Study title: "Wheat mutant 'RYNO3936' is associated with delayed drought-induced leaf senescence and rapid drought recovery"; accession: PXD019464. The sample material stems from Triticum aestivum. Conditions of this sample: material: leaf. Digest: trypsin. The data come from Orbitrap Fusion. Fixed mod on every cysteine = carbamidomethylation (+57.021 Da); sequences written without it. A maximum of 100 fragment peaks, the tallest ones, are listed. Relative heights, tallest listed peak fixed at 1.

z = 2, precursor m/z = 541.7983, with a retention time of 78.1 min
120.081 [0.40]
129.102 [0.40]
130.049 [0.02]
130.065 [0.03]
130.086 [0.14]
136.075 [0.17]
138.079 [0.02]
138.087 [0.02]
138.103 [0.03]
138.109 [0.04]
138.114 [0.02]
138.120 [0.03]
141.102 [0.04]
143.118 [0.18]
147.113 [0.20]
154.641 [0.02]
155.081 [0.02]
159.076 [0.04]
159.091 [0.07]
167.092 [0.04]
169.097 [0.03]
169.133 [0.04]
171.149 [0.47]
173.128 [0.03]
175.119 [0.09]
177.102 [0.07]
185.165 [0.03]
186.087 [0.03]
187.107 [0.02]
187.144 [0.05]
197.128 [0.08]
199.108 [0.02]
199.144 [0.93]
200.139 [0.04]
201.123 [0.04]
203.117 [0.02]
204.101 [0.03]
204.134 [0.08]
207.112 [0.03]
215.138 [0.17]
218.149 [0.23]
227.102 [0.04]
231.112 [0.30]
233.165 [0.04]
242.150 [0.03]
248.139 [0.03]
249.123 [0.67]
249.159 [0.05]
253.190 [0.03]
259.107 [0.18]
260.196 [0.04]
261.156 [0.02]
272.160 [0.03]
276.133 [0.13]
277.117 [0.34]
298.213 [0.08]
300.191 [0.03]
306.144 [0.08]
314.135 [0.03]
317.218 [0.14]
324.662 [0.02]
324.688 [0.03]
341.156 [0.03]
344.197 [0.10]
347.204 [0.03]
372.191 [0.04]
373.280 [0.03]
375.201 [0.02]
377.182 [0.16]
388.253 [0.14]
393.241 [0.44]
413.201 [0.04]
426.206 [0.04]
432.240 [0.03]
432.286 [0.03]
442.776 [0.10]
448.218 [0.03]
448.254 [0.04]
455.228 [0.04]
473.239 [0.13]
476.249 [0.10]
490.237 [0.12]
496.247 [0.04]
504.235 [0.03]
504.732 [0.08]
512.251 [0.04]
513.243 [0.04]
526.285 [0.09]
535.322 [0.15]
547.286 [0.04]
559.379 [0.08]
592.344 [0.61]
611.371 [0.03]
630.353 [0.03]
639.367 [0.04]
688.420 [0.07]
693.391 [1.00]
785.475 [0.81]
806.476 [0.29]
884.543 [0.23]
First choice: EFITGFAVAK (very strong)
PTMs: none
Precursor mass error: +1.2 ppm
Intensity explained: 46%
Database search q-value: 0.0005
Measured neutral mass: 1081.582 Da
Explained peaks: y7 = 693.391, a2 = 249.123, y6 = 592.344, imm(F) = 120.081, y1-H2O = 129.102, b2 = 277.117, y8 = 806.476, y2 = 218.149, y1 = 147.113, b2-H2O = 259.107, int. TGFA = 377.182, y5 = 535.322, y3 = 317.218, y4 = 388.253, y1-NH3 = 130.086, b4-H2O = 473.239, int. GFA = 276.133, int. TGF = 306.144, y2-NH3 = 201.123, b3-H2O = 372.191, y2-H2O = 200.139, int. AVA = 242.150, y3-NH3 = 300.191, int. ITG = 272.160, int. GFAV = 375.201